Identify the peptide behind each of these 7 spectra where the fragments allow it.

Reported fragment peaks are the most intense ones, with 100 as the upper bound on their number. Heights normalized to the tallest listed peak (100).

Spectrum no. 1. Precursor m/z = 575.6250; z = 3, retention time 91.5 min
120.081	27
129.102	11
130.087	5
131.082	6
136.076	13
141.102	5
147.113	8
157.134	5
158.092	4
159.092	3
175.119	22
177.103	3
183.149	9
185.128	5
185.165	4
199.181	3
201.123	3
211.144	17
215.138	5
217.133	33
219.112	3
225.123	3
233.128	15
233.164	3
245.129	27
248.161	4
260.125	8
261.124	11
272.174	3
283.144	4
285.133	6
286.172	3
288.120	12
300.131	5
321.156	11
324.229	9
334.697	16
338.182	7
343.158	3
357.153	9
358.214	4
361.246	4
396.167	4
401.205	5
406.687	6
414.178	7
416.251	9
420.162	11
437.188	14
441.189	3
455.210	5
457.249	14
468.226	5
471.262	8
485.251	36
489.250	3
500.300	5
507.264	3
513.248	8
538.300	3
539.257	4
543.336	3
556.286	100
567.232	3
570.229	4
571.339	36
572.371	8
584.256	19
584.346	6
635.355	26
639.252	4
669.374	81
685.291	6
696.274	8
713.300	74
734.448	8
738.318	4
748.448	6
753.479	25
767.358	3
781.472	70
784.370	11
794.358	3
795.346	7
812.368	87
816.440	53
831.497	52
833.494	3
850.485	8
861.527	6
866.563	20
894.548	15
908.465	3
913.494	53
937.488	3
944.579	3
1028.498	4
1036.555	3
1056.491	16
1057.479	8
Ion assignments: y4 556.29 | b6 812.37 | y5 669.37 | b5 713.30 | y6 816.44 | y7 913.49 | y3 485.25 | int PF-CO 217.13 | int PF 245.13 | imm. F 120.08 | y1 175.12 | b4 584.26 | b8 1056.49 | y7++ 457.25 | b3 437.19 | imm. Y 136.08 | b3-NH3 420.16 | a6 784.37 | y2-NH3 321.16 | b5++ 357.15 | b5-NH3 696.27 | int HFEV 513.25 | y2 338.18 | int HFE 414.18 | b6-NH3 795.35 | int HF 285.13 | b6++ 406.69 | b2 300.13 | b7++ 455.21 | y3-NH3 468.23 | int IA 185.13 | int IA-CO 157.13 | y1-NH3 158.09 | int HFE-H2O 396.17 | y4-NH3 539.26 | int PFI 358.21 | a8 1028.50 | b4-NH3 567.23 | b12-NH3++ 767.36 | b6-H2O 794.36 | int AF 219.11
What it could be:
- [+57.0215]-NQHFEVPFIAFYR 55%
- another sequence or form 45%
Measured neutral mass: 1723.853 Da

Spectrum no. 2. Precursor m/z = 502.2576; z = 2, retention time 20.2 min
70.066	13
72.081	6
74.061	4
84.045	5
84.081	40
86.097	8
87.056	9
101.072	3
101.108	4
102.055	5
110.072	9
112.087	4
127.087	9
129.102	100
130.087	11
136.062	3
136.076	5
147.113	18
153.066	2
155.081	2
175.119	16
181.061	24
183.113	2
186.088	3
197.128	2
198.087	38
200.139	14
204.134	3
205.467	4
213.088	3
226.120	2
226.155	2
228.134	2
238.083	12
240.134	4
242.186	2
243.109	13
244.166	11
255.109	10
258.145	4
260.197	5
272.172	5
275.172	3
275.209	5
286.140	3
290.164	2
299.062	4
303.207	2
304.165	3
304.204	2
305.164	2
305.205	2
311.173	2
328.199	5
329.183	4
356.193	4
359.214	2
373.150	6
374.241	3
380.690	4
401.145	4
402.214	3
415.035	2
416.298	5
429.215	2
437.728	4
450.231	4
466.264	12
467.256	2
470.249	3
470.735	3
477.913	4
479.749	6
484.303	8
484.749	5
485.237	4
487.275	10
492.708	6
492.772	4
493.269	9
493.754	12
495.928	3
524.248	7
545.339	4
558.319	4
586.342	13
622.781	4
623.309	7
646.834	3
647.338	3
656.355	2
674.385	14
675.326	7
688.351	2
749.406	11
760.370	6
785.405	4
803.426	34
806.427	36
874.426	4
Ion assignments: y1-H2O 129.10 | imm. K-NH3 84.08 | y6 803.43 | y1 147.11 | y5 674.39 | y1-NH3 130.09 | imm. L/I 86.10 | y3 416.30 | y2 260.20 | imm. E-H2O 84.05 | a1 102.06 | y4 545.34 | imm. K 101.11 | imm. R-NH3 112.09 | y5-NH3++ 329.18 | y6++ 402.21 | y2-H2O 242.19
What it could be:
- EAEEERLK 90%
Calculated monoisotopic mass: 1002.4982 Da | Precursor mass error: +2.4 ppm | Explained intensity: 34% | Measured neutral mass: 1002.501 Da

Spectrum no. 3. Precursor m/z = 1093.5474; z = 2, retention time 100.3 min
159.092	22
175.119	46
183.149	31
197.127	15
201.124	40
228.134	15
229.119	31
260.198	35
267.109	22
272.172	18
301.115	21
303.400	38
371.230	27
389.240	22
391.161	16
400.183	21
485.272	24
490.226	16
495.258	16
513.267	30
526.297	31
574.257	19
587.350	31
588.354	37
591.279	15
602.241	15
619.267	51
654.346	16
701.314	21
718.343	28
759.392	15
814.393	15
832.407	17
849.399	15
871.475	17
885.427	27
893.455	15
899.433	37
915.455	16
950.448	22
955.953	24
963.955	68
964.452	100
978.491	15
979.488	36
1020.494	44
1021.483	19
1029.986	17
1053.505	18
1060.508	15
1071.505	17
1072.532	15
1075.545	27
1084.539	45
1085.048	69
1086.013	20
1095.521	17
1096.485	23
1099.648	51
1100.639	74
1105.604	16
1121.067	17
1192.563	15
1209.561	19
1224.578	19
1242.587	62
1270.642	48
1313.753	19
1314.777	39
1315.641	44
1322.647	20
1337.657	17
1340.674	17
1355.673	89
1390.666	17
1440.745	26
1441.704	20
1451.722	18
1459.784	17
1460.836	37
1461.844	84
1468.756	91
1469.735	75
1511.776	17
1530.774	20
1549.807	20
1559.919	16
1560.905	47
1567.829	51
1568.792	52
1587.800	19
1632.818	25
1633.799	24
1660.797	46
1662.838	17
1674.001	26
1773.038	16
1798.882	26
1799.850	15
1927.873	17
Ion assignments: b16++ iso1 964.45 | y12 1468.76 | y11 1355.67 | p-NH3++ 1085.05 | b16++ 963.96 | y10 1242.59 | y13 1567.83 | b14 1660.80 | p-H2O++ 1084.54 | b17++ 1020.49 | a2 201.12 | b15++ 899.43 | y16++ 979.49 | y2 260.20 | b2 229.12 | y4 526.30 | b6 718.34 | y3-H2O 371.23 | y3 389.24 | b6-NH3 701.31 | y13-H2O 1549.81 | y10-H2O 1224.58 | y12-NH3 1451.72 | y7 871.48 | y11-H2O 1337.66 | y9 1095.52 | int ENF 391.16 | b5-NH3 602.24 | b7-NH3 814.39
What it could be:
- VEENFVILFSDLTMHELK with a sodium ion in place of a proton (+21.982 Da) (unlocalised) 90%
Measured neutral mass: 2185.080 Da

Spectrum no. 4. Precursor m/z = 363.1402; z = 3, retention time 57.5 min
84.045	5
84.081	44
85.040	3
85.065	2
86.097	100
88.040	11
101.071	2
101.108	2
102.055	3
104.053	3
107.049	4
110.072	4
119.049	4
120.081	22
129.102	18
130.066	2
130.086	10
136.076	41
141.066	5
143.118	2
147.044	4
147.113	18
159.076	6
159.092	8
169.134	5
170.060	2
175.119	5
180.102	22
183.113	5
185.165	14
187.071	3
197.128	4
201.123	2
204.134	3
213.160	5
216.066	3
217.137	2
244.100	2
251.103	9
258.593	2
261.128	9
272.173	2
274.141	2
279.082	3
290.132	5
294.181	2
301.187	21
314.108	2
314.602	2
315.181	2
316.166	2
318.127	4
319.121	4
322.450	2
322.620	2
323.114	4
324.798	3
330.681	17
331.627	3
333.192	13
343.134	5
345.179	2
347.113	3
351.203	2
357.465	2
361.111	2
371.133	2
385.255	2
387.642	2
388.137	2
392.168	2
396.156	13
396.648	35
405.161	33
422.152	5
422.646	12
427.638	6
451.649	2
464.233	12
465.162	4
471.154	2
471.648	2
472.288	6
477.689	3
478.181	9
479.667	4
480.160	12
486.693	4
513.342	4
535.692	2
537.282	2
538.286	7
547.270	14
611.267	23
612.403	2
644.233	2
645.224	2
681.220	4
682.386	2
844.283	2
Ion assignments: imm. K-NH3 84.08 | imm. Y 136.08 | y6-NH3++ 396.65 | y6++ 405.16 | imm. F 120.08 | y1-H2O 129.10 | y1 147.11 | y6-H2O++ 396.16 | a1 88.04 | y1-NH3 130.09 | a2 251.10 | y7-NH3++ 478.18 | imm. Q-NH3 84.05 | y5-NH3++ 323.11 | y7++ 486.69 | y7+++ 324.80 | y7-H2O++ 477.69 | y5++ 331.63 | y2 204.13 | p-NH3+++ 357.47 | y5-NH3 645.22 | imm. Q 101.07 | y5-H2O 644.23 | imm. K 101.11 | y5-H2O++ 322.62
What it could be:
- DYFEQYGK, carrying a calcium ion in place of two protons (+37.947 Da) at an undetermined site 90%
Measured neutral mass: 1086.399 Da

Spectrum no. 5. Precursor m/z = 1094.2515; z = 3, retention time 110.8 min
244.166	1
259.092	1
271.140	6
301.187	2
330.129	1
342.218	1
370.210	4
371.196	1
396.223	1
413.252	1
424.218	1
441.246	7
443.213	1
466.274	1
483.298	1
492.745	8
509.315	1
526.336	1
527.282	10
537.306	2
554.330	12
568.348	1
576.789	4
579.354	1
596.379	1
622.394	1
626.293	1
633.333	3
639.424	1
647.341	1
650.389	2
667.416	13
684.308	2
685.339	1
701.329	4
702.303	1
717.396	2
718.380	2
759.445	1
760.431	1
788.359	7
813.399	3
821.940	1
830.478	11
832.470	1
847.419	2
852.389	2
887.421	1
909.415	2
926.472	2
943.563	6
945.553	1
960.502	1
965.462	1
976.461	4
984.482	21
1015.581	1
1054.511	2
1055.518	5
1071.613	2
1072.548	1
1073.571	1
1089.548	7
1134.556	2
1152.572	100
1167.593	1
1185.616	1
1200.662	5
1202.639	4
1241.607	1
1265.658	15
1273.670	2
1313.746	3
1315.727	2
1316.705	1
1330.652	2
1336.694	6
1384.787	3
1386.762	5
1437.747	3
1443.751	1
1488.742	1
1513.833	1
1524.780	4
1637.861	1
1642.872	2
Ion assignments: y11 1152.57 | y9 984.48 | y12 1265.66 | b7 667.42 | b6 554.33 | b8 830.48 | y5 527.28 | y9++ 492.75 | b5 441.25 | y7 788.36 | y13 1336.69 | b3 271.14 | b9 943.56 | b11 1200.66 | y10 1055.52 | y11++ 576.79 | b4 370.21 | y15 1524.78 | y6 701.33 | b12 1313.75 | y14 1437.75 | b13 1384.79 | y12++ 633.33 | b7-NH3 650.39 | b6-NH3 537.31 | b10 1071.61 | b15 1642.87 | y3 301.19 | y6-NH3 684.31 | y11-H2O 1134.56 | int EE 259.09 | y16 1637.86 | b14 1513.83 | int ELAE 443.21 | int AEE 330.13 | y2 244.17 | y8 887.42 | a6 526.34 | a7 639.42 | b5-NH3 424.22 | int PAPVSC[+71.0371] 626.29 | a5 413.25
What it could be:
- AAQVALLYLQELAEELSTALPAPVSC[+71.0371]PEGPK with an M+1 precursor 99%
Calculated monoisotopic mass: 3278.7108 Da | Explained intensity: 79% | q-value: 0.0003 | Measured neutral mass: 3279.733 Da (M+1 peak)

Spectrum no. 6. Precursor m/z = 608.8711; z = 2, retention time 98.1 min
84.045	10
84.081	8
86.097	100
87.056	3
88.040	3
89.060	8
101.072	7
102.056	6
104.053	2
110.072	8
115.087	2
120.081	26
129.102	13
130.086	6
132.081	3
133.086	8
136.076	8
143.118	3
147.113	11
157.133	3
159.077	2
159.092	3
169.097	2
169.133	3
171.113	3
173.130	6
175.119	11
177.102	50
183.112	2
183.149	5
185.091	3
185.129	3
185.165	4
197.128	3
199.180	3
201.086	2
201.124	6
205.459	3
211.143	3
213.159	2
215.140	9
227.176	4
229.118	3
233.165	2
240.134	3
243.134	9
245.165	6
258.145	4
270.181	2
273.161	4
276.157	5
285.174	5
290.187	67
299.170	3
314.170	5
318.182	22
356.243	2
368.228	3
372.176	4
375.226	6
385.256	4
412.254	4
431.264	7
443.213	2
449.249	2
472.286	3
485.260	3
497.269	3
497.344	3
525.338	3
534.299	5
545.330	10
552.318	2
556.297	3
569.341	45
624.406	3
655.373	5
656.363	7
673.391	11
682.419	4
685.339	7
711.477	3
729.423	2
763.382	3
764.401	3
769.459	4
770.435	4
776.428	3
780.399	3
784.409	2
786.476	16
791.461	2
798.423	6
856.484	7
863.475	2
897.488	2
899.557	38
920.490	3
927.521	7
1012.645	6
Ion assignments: imm. L/I 86.10 | a2 290.19 | a1 177.10 | y8 899.56 | imm. F 120.08 | b2 318.18 | y7 786.48 | y1-H2O 129.10 | y6 673.39 | y1 147.11 | y5 545.33 | imm. E-H2O 84.05 | imm. K-NH3 84.08 | imm. Q 101.07 | b3 431.26 | y6-NH3 656.36 | y1-NH3 130.09 | y3 375.23 | y9 1012.65 | imm. E 102.06 | int VE-CO 201.12 | y2 276.16 | b5-NH3 655.37 | y7-NH3 769.46 | int LV-CO 185.17 | y2-H2O 258.15 | int LLQG 412.25 | int LL 227.18 | int LQG 299.17 | int GL 171.11 | int VE 229.12 | int LL-CO 199.18 | int GL-CO 143.12 | int LV 213.16 | int GLV 270.18 | b6 729.42
What it could be:
- [+57.0215]-FLLLQGLVEK 85%
- another sequence or form 15%
Calculated monoisotopic mass: 1215.7227 Da | Precursor mass error: +4.1 ppm | Explained intensity: 62% | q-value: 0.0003 | Measured neutral mass: 1215.728 Da

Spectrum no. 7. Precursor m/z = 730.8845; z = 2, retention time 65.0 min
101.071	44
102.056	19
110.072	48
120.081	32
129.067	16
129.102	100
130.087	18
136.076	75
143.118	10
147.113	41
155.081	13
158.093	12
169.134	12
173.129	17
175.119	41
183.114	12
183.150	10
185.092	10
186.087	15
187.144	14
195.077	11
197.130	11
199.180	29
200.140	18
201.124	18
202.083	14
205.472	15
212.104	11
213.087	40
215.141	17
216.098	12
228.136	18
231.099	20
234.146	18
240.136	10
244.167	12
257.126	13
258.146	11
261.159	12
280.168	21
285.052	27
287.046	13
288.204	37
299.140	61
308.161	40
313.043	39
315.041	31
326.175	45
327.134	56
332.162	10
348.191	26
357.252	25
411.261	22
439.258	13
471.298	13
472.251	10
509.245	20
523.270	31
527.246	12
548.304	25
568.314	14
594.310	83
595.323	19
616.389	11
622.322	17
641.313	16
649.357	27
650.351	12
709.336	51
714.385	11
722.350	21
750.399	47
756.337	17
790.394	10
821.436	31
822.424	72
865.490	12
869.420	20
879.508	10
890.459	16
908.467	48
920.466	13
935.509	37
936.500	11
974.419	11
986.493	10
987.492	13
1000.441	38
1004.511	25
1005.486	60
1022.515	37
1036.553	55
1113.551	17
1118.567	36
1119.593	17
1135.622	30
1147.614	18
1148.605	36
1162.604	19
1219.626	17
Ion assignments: y1-H2O 129.10 | y10-NH3 1005.49 | y9 908.47 | y7 750.40 | b3 326.18 | y1 147.11 | b2 213.09 | b3-H2O 308.16 | y10 1022.52 | y11-NH3 1118.57 | y8 821.44 | y6 649.36 | y3 348.19 | y5 548.30 | y10-H2O 1004.51 | a4 411.26 | imm. E 102.06 | y1-NH3 130.09 | y2 234.15 | b6-H2O 622.32 | y9-H2O 890.46 | b4 439.26 | b2-H2O 195.08 | a2 185.09
What it could be:
- [-18.0106]-ETLLNSATTSLNSK 75%
- another sequence or form 25%
Measured neutral mass: 1459.754 Da

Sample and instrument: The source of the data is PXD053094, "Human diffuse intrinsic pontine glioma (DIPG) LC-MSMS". This one is from Homo sapiens. Sample conditions: material: anti-Flag immunoprecipitate from whole-cell lysate; extract: Flag affinity pull-down, SDS-PAGE gel bands. Proteins were cut into peptides with trypsin. Spectra were recorded on Q Exactive HF using HCD fragmentation.